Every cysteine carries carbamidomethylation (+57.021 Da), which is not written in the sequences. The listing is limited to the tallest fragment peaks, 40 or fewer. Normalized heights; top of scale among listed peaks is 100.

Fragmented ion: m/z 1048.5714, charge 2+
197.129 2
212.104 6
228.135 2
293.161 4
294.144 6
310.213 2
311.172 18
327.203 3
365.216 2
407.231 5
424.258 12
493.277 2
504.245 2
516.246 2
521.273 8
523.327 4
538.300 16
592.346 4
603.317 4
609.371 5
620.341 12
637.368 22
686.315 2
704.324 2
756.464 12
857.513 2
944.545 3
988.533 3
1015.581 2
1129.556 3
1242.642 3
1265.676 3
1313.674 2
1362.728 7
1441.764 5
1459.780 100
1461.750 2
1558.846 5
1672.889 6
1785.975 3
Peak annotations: 197.13: internal-PV, 212.10: b2+, 228.14: internal-LN, 293.16: b3-H2O+, 294.14: b3-NH3+, 310.21: internal-PVL, 311.17: b3+, 327.20: internal-VLN, 407.23: b4-NH3+, 424.26: b4+, 516.25: internal-PPSYA, 521.27: b5-NH3+, 523.33: internal-PVLNV, 538.30: b5+, 609.37: a6+, 620.34: b6-NH3+, 637.37: b6+, 756.46: y7+, 857.51: y8+, 944.55: y9+, 1015.58: y10+, 1265.68: y12+, 1362.73: y13+, 1441.76: y14-H2O+, 1459.78: y14+, 1558.85: y15+, 1672.89: y16+, 1785.98: y17+
Putative IDs:
1) NPVLNVPPSYASTPSQLLAK	confident, 99%
Modifications: none | Chemical formula: C95H154N24O29 | Monoisotopic mass: 2095.1314 Da | Bond coverage: 11 of 19 | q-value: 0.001 | Source protein: Amine oxidase (SMACR_00731, A0A8S9A3S4) | Protein's organism: Sordaria macrospora

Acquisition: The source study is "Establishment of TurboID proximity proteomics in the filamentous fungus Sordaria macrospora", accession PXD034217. Species sampled: Sordaria macrospora. Conditions of this sample: material: mycelium; medium: Sordaria Westergaard's medium with 50 nM biotin and 40 mg/L arginine; time: 4 days growth; treatment: biotin boost 10 µM, 30 min; extract: biotin affinity purification (Strep-Tactin). The enzyme used for digestion was trypsin. Analysis was carried out on Q Exactive HF. Fragment m/z values are singly charged equivalents where a charge could be assigned, and as recorded otherwise.